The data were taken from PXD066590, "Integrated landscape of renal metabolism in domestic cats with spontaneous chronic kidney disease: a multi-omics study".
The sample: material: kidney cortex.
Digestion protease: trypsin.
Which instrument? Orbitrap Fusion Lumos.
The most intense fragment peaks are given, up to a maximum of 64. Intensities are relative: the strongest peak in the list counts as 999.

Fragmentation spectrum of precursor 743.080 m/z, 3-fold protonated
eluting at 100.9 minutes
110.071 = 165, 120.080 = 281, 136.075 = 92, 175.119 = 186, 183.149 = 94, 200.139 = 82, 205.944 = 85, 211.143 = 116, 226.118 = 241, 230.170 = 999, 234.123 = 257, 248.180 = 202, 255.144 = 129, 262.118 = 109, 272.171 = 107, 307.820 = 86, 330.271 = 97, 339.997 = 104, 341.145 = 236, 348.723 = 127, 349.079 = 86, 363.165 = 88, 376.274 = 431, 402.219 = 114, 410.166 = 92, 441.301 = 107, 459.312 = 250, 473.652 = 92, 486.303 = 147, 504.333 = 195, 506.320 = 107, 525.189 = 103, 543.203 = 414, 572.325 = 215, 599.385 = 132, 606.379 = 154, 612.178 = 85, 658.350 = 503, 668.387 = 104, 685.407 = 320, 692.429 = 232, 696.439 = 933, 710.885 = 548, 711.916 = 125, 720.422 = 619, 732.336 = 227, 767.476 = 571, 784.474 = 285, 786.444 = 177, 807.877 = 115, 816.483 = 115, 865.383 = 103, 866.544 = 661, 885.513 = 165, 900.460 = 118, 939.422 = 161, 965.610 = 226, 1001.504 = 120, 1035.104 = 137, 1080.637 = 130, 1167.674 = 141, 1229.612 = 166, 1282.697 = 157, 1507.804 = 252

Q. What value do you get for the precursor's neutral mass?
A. Neutral mass = 3 × (m/z − 1.00728) = 2226.218 Da.

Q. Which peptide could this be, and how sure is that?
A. {"NFTK[TMT6plex]PQDSDVVAPLITPR": "high, 99%"}

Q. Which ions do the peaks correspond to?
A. cleaved tag at 230.17, y6 at 696.44, y8 at 866.54, b4 at 720.42, y7 at 767.48, int PQDSD at 543.20, immonium F at 120.08, a2 at 234.12, y14 at 1507.80, int PQD at 341.15, a4 at 692.43, y9 at 965.61, y1 at 175.12, y12 at 1282.70, int FTK[TMT6plex] at 606.38, y4 at 486.30, y11 at 1167.67, y5 at 599.39, y10 at 1080.64, y2-NH3 at 255.14, y6^2+ at 348.72, b2 at 262.12, y2 at 272.17, b3 at 363.17

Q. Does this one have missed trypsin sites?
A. Missed cleavages: none.